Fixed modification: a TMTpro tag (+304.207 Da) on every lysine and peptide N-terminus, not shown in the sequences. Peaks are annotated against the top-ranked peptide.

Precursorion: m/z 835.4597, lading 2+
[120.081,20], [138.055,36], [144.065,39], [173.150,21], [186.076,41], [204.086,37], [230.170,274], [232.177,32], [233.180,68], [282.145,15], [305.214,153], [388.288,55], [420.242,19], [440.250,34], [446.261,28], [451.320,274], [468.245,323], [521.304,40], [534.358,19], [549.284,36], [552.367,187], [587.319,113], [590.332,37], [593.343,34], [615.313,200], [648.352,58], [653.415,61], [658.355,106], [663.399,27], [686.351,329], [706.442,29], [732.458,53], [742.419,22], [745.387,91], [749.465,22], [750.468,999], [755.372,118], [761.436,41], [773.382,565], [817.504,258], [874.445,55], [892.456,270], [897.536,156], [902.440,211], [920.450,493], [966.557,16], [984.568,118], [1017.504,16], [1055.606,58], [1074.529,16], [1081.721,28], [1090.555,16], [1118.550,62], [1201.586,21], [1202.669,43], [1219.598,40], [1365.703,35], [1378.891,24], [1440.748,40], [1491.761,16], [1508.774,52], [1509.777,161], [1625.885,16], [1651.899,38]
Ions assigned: y1 at 451.320 | y2 at 552.367 | y3 at 653.415 | y4 at 750.468 | y5 at 897.536 | y6 at 984.568 | y7 at 1055.606 | y8 at 1202.669 | b1 at 468.245 | b2 at 615.313 | b3 at 686.351 | b4 at 773.382 | b5 at 920.450 | b6 at 1017.504 | b7 at 1118.550 | b8 at 1219.598 | y2-H2O at 534.358 | y4-H2O at 732.458 | y6-H2O at 966.557 | b4-H2O at 755.372 | b5-H2O at 902.440 | b8-H2O at 1201.586 | a1 at 440.250 | a2 at 587.319 | a3 at 658.355 | a4 at 745.387 | a5 at 892.456 | a7 at 1090.555 | F immonium at 120.081 | whole tag at 305.214
Assignment: M[Dioxidation]FASFPTTK
Confidence in the match: highly likely
Chemical formula: C64[13C]14H122N12[15N]4O21S; Mass error: +0.4 ppm; Intensity explained: 75%; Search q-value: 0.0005; Observed mass: 1668.905 Da

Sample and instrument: organism=Mus musculus. Conditions of this sample: strain: C57BL/6J; genotype: wild type; mixed in run: ages 6, 15, 24 and 30 months. The digest was prepared with trypsin. Mass spectrometer: Orbitrap Fusion Lumos.